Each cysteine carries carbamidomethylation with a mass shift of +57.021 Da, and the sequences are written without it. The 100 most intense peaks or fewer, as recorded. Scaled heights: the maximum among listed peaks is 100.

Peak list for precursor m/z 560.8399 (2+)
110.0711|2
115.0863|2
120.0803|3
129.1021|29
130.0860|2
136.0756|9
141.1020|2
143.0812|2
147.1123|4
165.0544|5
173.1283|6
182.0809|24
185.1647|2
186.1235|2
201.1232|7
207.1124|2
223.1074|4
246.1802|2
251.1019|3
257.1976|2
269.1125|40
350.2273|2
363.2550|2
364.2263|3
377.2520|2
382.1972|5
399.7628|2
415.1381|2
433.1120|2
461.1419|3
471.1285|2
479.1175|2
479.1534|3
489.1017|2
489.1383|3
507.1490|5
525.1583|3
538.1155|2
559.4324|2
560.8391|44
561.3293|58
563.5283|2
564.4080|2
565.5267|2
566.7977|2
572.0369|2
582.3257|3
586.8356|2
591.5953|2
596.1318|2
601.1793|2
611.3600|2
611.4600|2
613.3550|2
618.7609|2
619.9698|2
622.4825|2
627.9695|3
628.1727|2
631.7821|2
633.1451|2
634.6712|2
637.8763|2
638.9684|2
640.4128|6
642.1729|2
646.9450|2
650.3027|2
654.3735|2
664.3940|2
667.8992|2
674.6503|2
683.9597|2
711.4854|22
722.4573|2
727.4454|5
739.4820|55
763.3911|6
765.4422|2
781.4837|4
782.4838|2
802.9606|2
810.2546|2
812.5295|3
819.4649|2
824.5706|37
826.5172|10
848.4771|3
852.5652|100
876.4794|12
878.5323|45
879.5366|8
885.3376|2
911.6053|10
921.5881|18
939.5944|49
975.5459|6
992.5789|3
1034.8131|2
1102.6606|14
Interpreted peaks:
  182.0809 y1
  269.1125 y2
  382.1972 y3
  992.5789 y8
  640.4128 b5
  739.4820 b6
  852.5652 b7
  939.5944 b8
  251.1019 y2-H2O
  975.5459 y8-NH3
  722.4573 b6-NH3
  921.5881 b8-H2O
  711.4854 a6
  824.5706 a7
  911.6053 a8
  560.8391 precursor^2
  173.1283 internal LS-CO
  201.1232 internal LS
  136.0756 Imm-Y
First choice: KIREIVLSY (confidence 99%)
Theoretical neutral mass: 1119.6652 Da
Precursor mass error: +0.0 ppm
Bonds covered: 5 of 8
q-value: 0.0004
Organism: Homo sapiens
Order taken from the database: I2-I5

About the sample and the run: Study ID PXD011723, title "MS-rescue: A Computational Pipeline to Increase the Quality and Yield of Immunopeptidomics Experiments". Sample source (organism): Homo sapiens. Sample conditions: strain: Jurkat; material: cells; health: T-cell acute lymphoblastic leukemia; treatment: lysis with Triton X-100; dose: 0.113% (w/v); detergent concentration: high relative to critical micelle concentration; extract: HLA class I immunoprecipitation (W6/32); fraction: pooled odd fractions. Digestion enzyme: none used. Recorded on Orbitrap Fusion Lumos.